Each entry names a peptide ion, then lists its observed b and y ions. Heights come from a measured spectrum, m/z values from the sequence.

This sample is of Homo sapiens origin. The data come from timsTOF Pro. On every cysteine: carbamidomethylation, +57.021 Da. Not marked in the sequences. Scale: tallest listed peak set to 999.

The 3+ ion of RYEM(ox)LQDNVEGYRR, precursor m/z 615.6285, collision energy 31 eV
pk 447.233 999 [y7^2]
pk 276.156 761 [y4^2]
pk 355.171 647 [b5^2]
pk 449.214 647 [b3]
pk 419.200 638 [b6^2]
pk 494.283 619 [y3]
pk 844.888 609 [y13^2]
pk 625.318 514 [y10^2]
pk 709.334 514 [b5]
pk 390.212 504 [y6^2]
pk 340.677 457 [y5^2]
pk 1294.573 390 [b10]
pk 680.347 333 [y5]
pk 551.305 276 [y4]
pk 835.883 276 [b13^2]
pk 952.419 238 [b7]
pk 779.416 228 [y6]
pk 837.392 228 [b6]
pk 596.250 105 [b4]
pk 1066.462 95 [b8]

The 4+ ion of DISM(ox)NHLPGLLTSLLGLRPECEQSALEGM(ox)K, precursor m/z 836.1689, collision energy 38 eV
pk 547.769 999 [b10^2]
pk 698.350 559 [b13^2]
pk 697.800 492 [y12^2]
pk 832.393 451 [y14^2]
pk 860.903 425 [y15^2]
pk 751.365 415 [y7]
pk 593.296 405 [y5]
pk 973.987 400 [y17^2]
pk 1094.530 389 [b10]
pk 827.372 348 [b7]
pk 754.893 343 [b14^2]
pk 1017.503 338 [y18^2]
pk 917.445 328 [y16^2]
pk 1068.027 328 [y19^2]
pk 811.435 323 [b15^2]
pk 480.212 302 [y4]
pk 1308.662 297 [b12]
pk 351.170 282 [y3]
pk 584.752 271 [y10^2]
pk 316.150 256 [b3]
pk 654.834 256 [b12^2]
pk 714.288 251 [b6]
pk 376.186 246 [y7^2]
pk 491.227 241 [b9^2]
pk 604.311 236 [b11^2]
pk 839.945 236 [b16^2]
pk 1207.614 230 [b11]
pk 981.446 225 [b9]
pk 1008.467 190 [y9]
pk 664.333 174 [y6]
pk 775.851 123 [y13^2]
pk 1209.622 102 [y22^2]
pk 879.424 51 [y8]

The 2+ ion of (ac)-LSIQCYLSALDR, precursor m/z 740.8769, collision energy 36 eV
pk 561.299 999 [y5]
pk 837.446 985 [y7]
pk 997.477 806 [y8]
pk 1125.536 692 [y9]
pk 243.134 635 [b2]
pk 484.277 635 [b4]
pk 674.383 585 [y6]
pk 644.307 507 [b5]
pk 1238.620 507 [y10]
pk 290.146 478 [y2]
pk 807.371 378 [b6]
pk 474.267 278 [y4]
pk 356.218 271 [b3]
pk 403.230 264 [y3]
pk 1325.652 100 [y11]
pk 920.455 71 [b7]

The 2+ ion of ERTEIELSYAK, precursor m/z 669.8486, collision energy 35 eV
pk 958.484 999 [b8]
pk 468.245 931 [y4]
pk 758.368 821 [b6]
pk 1192.584 821 [b10]
pk 218.150 780 [y2]
pk 1121.547 766 [b9]
pk 871.452 739 [b7]
pk 629.325 684 [b5]
pk 710.372 588 [y6]
pk 516.241 561 [b4]
pk 823.456 561 [y7]
pk 1053.546 561 [y9]
pk 581.329 397 [y5]
pk 381.213 137 [y3]

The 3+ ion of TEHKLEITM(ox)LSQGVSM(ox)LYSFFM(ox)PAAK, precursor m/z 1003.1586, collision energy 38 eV
pk 792.409 999 [b14^2]
pk 965.984 873 [b17^2]
pk 914.444 859 [y8]
pk 1099.545 688 [b9]
pk 1311.618 614 [b22^2]
pk 954.965 584 [y17^2]
pk 650.334 525 [b11^2]
pk 386.240 503 [y4]
pk 738.378 496 [b6]
pk 1077.507 474 [y9]
pk 909.442 459 [b16^2]
pk 851.462 451 [b7]
pk 1028.483 437 [y18^2]
pk 835.925 422 [b15^2]
pk 952.510 414 [b8]
pk 1091.032 400 [b19^2]
pk 533.275 377 [y5]
pk 680.344 377 [y6]
pk 1238.100 333 [b21^2]
pk 606.818 326 [b10^2]
pk 1320.660 326 [y23^2]
pk 714.364 311 [b12^2]
pk 496.251 303 [b4]
pk 742.874 296 [b13^2]
pk 898.423 296 [y16^2]
pk 1164.566 289 [b20^2]
pk 1424.659 289 [y12]
pk 609.336 274 [b5]
pk 1047.516 274 [b18^2]
pk 827.412 200 [y7]
pk 669.317 185 [y11^2]
pk 1190.591 178 [y10]
pk 1256.612 170 [y22^2]
pk 1580.749 170 [y14]
pk 1299.661 111 [b11]
pk 1079.007 81 [y19^2]
pk 1583.810 81 [b14]

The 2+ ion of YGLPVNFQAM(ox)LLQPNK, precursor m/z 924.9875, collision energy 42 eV
pk 486.267 999 [y4]
pk 358.208 855 [y3]
pk 530.297 488 [b5]
pk 712.435 416 [y6]
pk 859.471 368 [y7]
pk 1058.566 328 [y9]
pk 930.508 296 [y8]
pk 1250.624 288 [b11]
pk 599.351 256 [y5]
pk 791.409 168 [b7]
pk 1418.746 160 [y12]
pk 1137.540 88 [b10]
pk 431.229 80 [b4]
pk 990.504 80 [b9]

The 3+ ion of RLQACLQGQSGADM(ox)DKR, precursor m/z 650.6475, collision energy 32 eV
pk 303.214 999 [y2]
pk 629.319 985 [b5]
pk 448.201 956 [y8^2]
pk 751.340 733 [y6]
pk 540.741 654 [y10^2]
pk 808.362 532 [y7]
pk 469.288 525 [b4]
pk 398.251 503 [b3]
pk 661.312 496 [y12^2]
pk 528.274 481 [b9^2]
pk 742.403 474 [b6]
pk 340.655 460 [y5^2]
pk 565.276 439 [y4]
pk 897.417 417 [y16^2]
pk 464.245 410 [b8^2]
pk 435.734 359 [b7^2]
pk 512.230 352 [y9^2]
pk 1080.474 352 [y10]
pk 1055.542 345 [b9]
pk 376.174 323 [y6^2]
pk 680.303 273 [y5]
pk 1023.452 273 [y9]
pk 824.364 259 [b15^2]
pk 927.483 93 [b8]
pk 870.461 79 [b7]
pk 895.394 72 [y8]

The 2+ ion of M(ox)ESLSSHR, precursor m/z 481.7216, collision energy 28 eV
pk 599.326 999 [y5]
pk 686.358 999 [y6]
pk 486.242 584 [y4]
pk 277.085 446 [b2]
pk 364.117 438 [b3]
pk 399.210 353 [y3]
pk 815.401 230 [y7]
pk 564.233 184 [b5]

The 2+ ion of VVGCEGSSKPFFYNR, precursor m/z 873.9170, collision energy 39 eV
pk 843.415 999 [y6]
pk 599.294 393 [y4]
pk 289.162 333 [y2]
pk 746.362 328 [y5]
pk 256.166 284 [b3]
pk 1058.542 279 [y8]
pk 689.292 273 [b7]
pk 452.225 246 [y3]
pk 416.196 240 [b4]
pk 904.419 224 [b9]
pk 545.239 213 [b5]
pk 776.324 191 [b8]
pk 971.510 153 [y7]
pk 1202.595 147 [y10]
pk 1295.609 126 [b12]
pk 602.260 71 [b6]
pk 1331.638 60 [y11]

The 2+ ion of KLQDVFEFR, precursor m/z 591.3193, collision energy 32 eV
pk 940.452 999 [y7]
pk 322.187 715 [y2]
pk 812.394 696 [y6]
pk 697.367 551 [y5]
pk 1053.536 527 [y8]
pk 598.298 394 [y4]
pk 370.245 190 [b3]
pk 451.230 190 [y3]
pk 485.272 175 [b4]
pk 731.409 91 [b6]
pk 584.340 90 [b5]
pk 860.451 73 [b7]
pk 1007.520 70 [b8]
pk 242.186 42 [b2]